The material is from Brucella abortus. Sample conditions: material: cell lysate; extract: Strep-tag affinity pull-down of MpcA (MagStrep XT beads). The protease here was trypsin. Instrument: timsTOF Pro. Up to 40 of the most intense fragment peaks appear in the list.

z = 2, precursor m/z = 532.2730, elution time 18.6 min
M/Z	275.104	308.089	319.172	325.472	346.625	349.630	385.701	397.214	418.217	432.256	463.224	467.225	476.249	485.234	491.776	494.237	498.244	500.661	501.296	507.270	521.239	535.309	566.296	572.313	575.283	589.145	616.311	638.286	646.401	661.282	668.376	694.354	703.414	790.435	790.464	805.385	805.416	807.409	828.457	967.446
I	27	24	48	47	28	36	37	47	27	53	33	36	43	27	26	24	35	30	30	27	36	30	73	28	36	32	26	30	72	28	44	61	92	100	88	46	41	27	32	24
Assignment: GSESGITLGSR
Confidence in the match: very strong, 99%
Alternatives: none found
Molecular formula: C42H74N14O18 | Monoisotopic mass: 1062.5306 Da | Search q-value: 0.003 | From protein: Uncharacterized protein (BruAb1_0811, Q57DV6) | Protein positions: 25-35 | Residues whose order the peaks leave open: G1-E3, I6-T7, G9-R11
Fragment assignments: 319.172 [y3] | 432.256 [y4] | 646.401 [y6] | 703.414 [y7] | 790.435 [y8]